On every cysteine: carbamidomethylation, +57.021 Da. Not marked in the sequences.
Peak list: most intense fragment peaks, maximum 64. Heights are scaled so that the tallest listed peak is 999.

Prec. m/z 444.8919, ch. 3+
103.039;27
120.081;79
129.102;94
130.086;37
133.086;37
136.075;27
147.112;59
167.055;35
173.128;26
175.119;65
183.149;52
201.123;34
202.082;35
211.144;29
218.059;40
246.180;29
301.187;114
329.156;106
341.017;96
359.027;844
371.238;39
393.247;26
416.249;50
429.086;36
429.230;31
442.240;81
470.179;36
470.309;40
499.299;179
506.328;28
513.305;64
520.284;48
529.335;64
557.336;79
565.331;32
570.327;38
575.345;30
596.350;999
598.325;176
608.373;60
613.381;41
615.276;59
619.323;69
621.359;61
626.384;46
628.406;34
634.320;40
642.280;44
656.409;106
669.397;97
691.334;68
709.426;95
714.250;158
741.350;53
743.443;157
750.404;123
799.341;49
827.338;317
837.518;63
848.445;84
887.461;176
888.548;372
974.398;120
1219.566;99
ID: LSNMHEDLFVK (confidence 0.99)
PTMs: none
Elemental formula: C59H93N15O18S
Theoretical neutral mass: 1331.6544 Da
Precursor error: -0.4 ppm
Intensity explained: 19%
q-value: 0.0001
Source protein: Transaldolase (CHLRE_01g032650v5, A0A2K3E6V1)
Protein positions: 347-357
Protein's organism: Chlamydomonas reinhardtii
Order not shown by the fragments: N3-M4
Interpreted peaks:
120.08 imm(F)
129.10 y1-H2O
130.09 y1-NH3
147.11 y1
173.13 a2
201.12 b2
246.18 y2
393.25 y3
506.33 y4
621.36 y5
750.40 y6
799.34 a7
827.34 b7
887.46 y7
1219.57 y10

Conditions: Source species: Chlamydomonas reinhardtii. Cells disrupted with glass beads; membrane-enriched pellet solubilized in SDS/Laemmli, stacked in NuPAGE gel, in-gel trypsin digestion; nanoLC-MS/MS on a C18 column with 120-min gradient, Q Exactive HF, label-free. Sample details: material: cells, membrane-enriched pellet; treatment: UV-B; time: 16 h; medium: High Salt Medium. Digestion of the proteins employed trypsin. Instrument used: Q Exactive HF.